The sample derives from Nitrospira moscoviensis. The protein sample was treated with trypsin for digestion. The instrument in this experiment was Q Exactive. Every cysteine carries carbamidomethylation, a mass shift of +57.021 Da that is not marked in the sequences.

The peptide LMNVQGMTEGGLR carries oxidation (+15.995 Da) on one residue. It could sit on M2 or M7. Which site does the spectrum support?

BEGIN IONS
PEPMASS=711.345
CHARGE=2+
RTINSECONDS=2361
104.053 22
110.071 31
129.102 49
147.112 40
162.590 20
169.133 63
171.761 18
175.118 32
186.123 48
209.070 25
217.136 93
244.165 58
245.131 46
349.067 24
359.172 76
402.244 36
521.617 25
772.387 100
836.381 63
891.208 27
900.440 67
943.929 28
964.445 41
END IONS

The ion evidence from b2 at 245.131, b3 at 359.172 and y8 at 836.381 matches a modified M7 and not a modification on M2. The modification lies on M7, hence LMNVQGM(+15.99)TEGGLR.

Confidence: almost certain, 99%
Annotated peaks:
y1 +R	175.118
y4 +GGL	402.244
y8	836.381
y9 +Q	964.445
b2 +LM	245.131
b3 +N	359.172
y8-64	772.387
a2	217.136
M immonium	104.053